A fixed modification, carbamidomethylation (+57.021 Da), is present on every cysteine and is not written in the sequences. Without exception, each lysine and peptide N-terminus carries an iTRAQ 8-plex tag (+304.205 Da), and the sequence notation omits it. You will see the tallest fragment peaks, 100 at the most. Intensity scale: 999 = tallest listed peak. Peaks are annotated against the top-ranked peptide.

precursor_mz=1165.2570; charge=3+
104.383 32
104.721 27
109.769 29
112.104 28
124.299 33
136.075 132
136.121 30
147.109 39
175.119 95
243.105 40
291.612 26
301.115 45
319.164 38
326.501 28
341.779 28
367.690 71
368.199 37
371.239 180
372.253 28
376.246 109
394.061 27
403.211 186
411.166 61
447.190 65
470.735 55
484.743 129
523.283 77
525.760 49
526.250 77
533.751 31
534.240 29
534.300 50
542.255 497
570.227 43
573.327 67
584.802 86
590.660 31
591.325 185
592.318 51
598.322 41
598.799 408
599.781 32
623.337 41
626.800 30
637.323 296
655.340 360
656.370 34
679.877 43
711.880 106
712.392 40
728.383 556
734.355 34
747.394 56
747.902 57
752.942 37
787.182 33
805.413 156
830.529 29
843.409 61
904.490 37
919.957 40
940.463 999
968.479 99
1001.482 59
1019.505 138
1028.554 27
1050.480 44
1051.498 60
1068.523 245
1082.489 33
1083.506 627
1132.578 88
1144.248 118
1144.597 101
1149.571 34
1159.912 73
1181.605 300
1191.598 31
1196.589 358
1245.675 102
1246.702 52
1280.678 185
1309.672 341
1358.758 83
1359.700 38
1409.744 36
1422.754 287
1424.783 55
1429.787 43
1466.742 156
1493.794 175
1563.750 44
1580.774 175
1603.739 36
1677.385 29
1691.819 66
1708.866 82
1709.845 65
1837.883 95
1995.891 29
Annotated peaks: y1 = 175.119; y3 = 371.239; y4 = 534.300; y5 = 591.325; y6 = 728.383; y7 = 843.409; y8 = 940.463; y8^2 = 470.735; y9 = 1068.523; y10 = 1181.605; y11 = 1280.678; y13 = 1466.742; y14 = 1580.774; y16 = 1837.883; y20^2 = 1149.571; b1 = 376.246; b2 = 523.283; b3 = 637.323; b5 = 805.413; b6 = 968.479; b7 = 1083.506; b8 = 1196.589; b9 = 1309.672; b10 = 1422.754; b11 = 1493.794; y9-17 = 1051.498; y9-18^2 = 525.760; y9-17^2 = 526.250; y14-17 = 1563.750; y15-17 = 1691.819; b3-64 = 573.327; b7-64 = 1019.505; b9-64 = 1245.675; b10-64 = 1358.758; b11-64 = 1429.787; int(NGE) = 301.115; int(PAYD) = 447.190; int(PDHGY) = 570.227; Y immonium = 136.075
Candidate: AM(+15.99)NPAYDILIAYEQNGEVLQPDHGYPVR, almost certain
Modifications: oxidation on M2
Calculated monoisotopic mass: 3492.7291 Da
Precursor error: +5.8 ppm
Share of listed intensity explained: 63%
Protein match: Nitrate reductase (Q5EZ46)
Protein positions: 268-295
Species: Phaeodactylum tricornutum
Order not shown by the fragments: P4-A5, E13-Q14, G16-E17, P26-V27

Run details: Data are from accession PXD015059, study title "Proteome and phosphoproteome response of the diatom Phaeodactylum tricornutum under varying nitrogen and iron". Organism: Phaeodactylum tricornutum. Recorded for this sample: material: cells. Proteolytic enzyme: trypsin. Analysis was carried out on LTQ Orbitrap Velos.